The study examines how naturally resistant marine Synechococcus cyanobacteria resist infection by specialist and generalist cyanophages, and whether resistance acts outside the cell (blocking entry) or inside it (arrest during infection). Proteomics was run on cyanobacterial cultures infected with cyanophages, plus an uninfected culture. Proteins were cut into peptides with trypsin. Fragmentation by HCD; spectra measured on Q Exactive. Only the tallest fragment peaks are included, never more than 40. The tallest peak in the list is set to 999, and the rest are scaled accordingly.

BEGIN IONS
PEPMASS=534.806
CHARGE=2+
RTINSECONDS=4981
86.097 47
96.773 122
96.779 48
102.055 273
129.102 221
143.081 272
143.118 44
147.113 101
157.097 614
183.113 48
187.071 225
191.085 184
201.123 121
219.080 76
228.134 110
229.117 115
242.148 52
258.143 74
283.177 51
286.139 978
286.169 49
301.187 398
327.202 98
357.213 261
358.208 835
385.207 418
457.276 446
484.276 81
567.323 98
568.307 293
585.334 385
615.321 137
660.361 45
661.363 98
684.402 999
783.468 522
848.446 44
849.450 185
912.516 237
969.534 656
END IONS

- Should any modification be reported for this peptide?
  None to report.

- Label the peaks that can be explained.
  y1 +K at 147.113; y3 +PG at 301.187; y4 +G at 358.208; y5 +V at 457.276; y6 +Q at 585.334; y7 +V at 684.402; y8 +V at 783.468; y9 +E at 912.516; y10 +G at 969.534; b2 +VG at 157.097; b3 +E at 286.139; b4 +V at 385.207; b5 +V at 484.276; y3-H2O at 283.177; y6-NH3 at 568.307; b9-NH3 at 848.446; a2 at 129.102; a3 at 258.143; a4 at 357.213; int GE at 187.071; int EV-CO at 201.123; int VQ at 228.134; int EV at 229.117; int VVQ at 327.202; immonium E at 102.055

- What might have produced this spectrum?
  VGEVVQVGPGK
How sure: 99%
Lower-ranked matches: none

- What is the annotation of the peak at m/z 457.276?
  The peak at m/z 457.276 belongs to y5, i.e. the last 5 residues (VGPGK), charge 1+.

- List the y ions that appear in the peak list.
  y1, y3, y4, y5, y6, y7, y8, y9 and y10.